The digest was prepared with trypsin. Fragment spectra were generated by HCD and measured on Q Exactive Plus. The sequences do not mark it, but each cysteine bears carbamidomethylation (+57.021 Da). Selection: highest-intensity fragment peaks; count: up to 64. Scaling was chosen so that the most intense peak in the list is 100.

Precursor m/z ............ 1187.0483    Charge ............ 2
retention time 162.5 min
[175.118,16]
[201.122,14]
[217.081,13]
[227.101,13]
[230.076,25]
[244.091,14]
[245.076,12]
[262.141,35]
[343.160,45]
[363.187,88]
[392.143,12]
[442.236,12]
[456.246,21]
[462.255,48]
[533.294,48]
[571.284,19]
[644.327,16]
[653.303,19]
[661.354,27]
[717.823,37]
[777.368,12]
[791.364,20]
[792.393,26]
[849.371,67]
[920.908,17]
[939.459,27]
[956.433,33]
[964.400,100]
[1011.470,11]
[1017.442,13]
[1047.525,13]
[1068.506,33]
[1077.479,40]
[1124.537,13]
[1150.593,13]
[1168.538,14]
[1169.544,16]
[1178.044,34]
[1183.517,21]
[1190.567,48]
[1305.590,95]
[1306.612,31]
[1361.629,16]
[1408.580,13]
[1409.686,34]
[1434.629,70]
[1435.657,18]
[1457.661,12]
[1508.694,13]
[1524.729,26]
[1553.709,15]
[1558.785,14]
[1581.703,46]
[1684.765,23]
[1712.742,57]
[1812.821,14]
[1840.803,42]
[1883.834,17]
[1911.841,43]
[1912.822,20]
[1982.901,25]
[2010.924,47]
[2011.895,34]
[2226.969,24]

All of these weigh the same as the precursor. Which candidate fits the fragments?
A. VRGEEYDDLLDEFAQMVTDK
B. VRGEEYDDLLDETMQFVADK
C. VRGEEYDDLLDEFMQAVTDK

Option C, VRGEEYDDLLDEFMQAVTDK. Matches (b and y ions) = 25 for A, 17 for B and 30 for C.

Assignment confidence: secure, 99%
Explained peaks:
201.122	internal VT
217.081	internal TD
245.076	internal DE
262.141	y(2)
363.187	y(3)
392.143	internal DEF
442.236	b(4)
462.255	y(4)
533.294	y(5)
571.284	b(5)
644.327	y(6)-NH3
653.303	b(11)^2
661.354	y(6)
717.823	b(12)^2
791.364	b(13)^2
792.393	y(7)
849.371	b(7)
920.908	b(15)^2
939.459	y(8)
956.433	b(16)^2
964.400	b(8)
1068.506	y(9)
1077.479	b(9)
1178.044	prec-H2O^2
1183.517	y(10)
1190.567	b(10)
1305.590	b(11)
1409.686	y(12)
1434.629	b(12)
1524.729	y(13)
1553.709	a(13)
1581.703	b(13)
1712.742	b(14)
1840.803	b(15)
1883.834	a(16)
1911.841	b(16)
2010.924	b(17)
2226.969	b(19)